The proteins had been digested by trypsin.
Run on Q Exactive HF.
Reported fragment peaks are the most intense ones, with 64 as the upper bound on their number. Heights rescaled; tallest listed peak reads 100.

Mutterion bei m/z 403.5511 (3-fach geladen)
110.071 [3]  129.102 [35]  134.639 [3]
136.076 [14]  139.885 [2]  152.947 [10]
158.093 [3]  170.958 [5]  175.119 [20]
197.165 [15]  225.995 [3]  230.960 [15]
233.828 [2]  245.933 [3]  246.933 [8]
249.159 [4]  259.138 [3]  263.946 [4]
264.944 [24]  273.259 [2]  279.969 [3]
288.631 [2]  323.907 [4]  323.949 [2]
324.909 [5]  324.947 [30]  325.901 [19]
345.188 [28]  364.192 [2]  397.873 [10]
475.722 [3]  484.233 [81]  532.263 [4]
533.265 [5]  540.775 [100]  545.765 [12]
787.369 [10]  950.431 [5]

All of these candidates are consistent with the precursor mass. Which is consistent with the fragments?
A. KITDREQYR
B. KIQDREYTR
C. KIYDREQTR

Choice C (KIYDREQTR). The matched b and y ions number 3 for A, 3 for B and 5 for C.

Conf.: 99%
Identified fragments: 175.12 y1, 533.27 y4, 345.19 y5^2+, 484.23 y7^2+, 540.78 y8^2+, 158.09 y1-17, 259.14 y2-17, 787.37 y6-17, 950.43 y7-17, 475.72 y7-17^2+, 532.26 y8-17^2+, 397.87 prec-17^3+, 136.08 Y immonium